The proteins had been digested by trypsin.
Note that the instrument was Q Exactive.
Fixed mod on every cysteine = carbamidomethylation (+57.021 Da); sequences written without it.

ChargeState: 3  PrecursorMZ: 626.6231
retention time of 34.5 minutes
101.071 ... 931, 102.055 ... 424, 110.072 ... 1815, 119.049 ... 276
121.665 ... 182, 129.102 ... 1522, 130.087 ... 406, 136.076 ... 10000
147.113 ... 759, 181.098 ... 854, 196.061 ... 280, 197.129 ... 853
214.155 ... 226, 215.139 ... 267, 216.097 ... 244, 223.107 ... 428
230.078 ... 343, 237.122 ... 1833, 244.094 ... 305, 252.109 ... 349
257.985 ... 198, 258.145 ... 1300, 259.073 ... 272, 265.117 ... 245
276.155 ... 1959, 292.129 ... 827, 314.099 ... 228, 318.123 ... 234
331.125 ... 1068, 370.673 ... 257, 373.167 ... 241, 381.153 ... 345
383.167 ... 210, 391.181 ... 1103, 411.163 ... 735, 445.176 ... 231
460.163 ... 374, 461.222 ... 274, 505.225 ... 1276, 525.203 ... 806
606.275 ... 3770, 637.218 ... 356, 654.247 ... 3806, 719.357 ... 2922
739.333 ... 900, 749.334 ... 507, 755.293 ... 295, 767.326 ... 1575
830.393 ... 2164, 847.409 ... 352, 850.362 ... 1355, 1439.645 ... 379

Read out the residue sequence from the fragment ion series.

Precursor m/z 626.6231 at 3+ works out to 1876.847 Da neutral mass.

y series, read from the C-terminus, beginning at water plus a proton (19.018):
y1 147.113: +128.095 = K
y2 276.155: +129.042 = E
y3 391.181: +115.026 = D
y4 505.225: +114.044 = N
y5 606.275: +101.050 = T
y6 719.357: +113.082 = L/I
y7 847.409: +128.052 = Q
MH+ minus the last y ion: 1030.45 = a gap, left open

b ladder from the N-terminus, baseline proton = 1.007:
b? 411.163: +410.156 = a gap, left open
b? 525.203: +114.040 = N
b? 654.247: +129.044 = E
b? 767.326: +113.079 = L/I

Across the two ladders, b 767.326 to the complement of y 847.409: 264.13 = tentatively T + Y, order unknown

Partial sequence: [410.156 Da]NEL[264.13 Da]QLTNDEK. L = Leu or Ile.

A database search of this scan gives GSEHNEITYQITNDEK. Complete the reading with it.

GSEH accounts for the 410.156 gap (calc. 410.155).
TY accounts for the 264.13 gap (calc. 264.111).
The peptide's calculated mass is 1876.844 Da.

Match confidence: 99%
Annotated peaks: {"147.113": "y1", "276.155": "y2", "391.181": "y3", "505.225": "y4", "606.275": "y5", "719.357": "y6", "847.409": "y7", "411.163": "b4", "525.203": "b5", "654.247": "b6", "767.326": "b7", "129.102": "y1-H2O", "130.087": "y1-NH3", "258.145": "y2-H2O", "373.167": "y3-H2O", "830.393": "y7-NH3", "637.218": "b6-NH3", "850.362": "b8-H2O", "383.167": "a4", "739.333": "a7", "197.129": "internal-IT-H2O", "215.139": "internal-IT", "216.097": "internal-TN", "230.078": "internal-ND", "237.122": "internal-TY-CO", "244.094": "internal-NE", "252.109": "internal-HN", "265.117": "internal-TY", "292.129": "internal-YQ", "331.125": "internal-TND", "381.153": "internal-EHN", "101.071": "immonium Q", "102.055": "immonium E", "110.072": "immonium H", "136.076": "immonium Y"}